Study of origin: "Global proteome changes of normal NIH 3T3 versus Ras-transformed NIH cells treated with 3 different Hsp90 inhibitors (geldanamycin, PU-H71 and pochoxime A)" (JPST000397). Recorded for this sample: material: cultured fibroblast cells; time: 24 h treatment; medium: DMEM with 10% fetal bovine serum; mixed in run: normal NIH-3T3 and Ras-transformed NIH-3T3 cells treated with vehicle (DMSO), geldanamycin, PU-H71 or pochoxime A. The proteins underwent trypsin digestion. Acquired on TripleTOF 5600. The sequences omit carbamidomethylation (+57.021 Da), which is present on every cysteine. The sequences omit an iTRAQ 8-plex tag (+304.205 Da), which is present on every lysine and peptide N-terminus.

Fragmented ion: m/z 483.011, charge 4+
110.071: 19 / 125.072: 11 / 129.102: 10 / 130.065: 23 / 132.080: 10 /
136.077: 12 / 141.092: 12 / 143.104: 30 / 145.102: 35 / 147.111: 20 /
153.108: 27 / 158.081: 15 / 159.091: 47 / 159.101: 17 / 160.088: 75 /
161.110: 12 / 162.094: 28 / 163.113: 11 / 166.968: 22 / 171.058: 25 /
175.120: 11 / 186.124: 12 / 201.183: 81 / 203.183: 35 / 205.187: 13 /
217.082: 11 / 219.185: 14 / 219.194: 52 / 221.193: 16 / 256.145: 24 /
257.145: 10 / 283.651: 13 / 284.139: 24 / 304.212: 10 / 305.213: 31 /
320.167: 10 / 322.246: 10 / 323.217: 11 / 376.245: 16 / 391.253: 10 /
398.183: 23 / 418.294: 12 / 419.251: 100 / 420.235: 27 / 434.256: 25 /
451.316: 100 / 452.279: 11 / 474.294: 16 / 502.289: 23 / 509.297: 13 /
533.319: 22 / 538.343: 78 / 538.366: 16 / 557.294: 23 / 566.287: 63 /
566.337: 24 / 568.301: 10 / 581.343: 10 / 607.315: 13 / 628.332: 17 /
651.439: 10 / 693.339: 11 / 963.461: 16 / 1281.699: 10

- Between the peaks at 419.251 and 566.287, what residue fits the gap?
  The residue mass of methionine (M) with oxidation is 147.035, which matches the gap of 147.036.

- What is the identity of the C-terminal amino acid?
  It is lysine (K).

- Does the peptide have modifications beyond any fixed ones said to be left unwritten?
  Yes, specifically oxidation on M2.

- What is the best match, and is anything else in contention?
    NM(ox)PWNVDTLSK (99%)

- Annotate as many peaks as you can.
  W immonium = 159.091 | cleaved tag = 305.213 | int PWN = 398.183 | b1 = 419.251 | y5++ = 434.256 | y1 = 451.316 | b2-CH4SO = 502.289 | y2 = 538.343 | b2 = 566.287 | b5 = 963.461